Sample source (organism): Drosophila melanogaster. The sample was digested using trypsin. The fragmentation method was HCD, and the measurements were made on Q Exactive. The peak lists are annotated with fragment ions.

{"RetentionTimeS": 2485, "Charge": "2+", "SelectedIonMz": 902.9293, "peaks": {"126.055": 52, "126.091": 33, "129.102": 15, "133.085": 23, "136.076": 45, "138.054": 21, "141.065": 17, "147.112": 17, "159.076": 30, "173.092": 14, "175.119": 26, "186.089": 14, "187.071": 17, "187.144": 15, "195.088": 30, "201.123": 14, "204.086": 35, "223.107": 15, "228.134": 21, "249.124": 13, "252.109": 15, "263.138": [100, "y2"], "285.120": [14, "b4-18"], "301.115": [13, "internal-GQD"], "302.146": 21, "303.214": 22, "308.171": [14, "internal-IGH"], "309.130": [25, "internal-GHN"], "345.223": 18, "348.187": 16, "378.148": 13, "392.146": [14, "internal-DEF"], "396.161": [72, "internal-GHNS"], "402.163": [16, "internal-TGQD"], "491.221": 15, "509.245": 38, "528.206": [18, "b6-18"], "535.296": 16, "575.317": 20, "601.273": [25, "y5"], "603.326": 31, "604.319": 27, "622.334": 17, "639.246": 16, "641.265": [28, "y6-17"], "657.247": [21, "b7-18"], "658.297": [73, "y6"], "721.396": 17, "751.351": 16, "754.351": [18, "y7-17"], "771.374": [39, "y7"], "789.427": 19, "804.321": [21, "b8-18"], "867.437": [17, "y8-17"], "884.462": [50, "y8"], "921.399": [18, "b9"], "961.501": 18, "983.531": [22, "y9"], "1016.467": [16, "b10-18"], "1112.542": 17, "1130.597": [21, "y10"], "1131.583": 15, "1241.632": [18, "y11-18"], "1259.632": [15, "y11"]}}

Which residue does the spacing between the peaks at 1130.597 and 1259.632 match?
Observed difference: 129.035. Matching residue: glutamate (E). Residue mass: 129.043.

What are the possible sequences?
SGTGQDEFVIIGHNSPF (99%)

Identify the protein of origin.
GH20802p (Dmel\CG2233, Q9W3L4), residues 327 to 343.

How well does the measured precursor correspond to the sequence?
Calculated m/z 902.9287 implies an error of +0.7 ppm.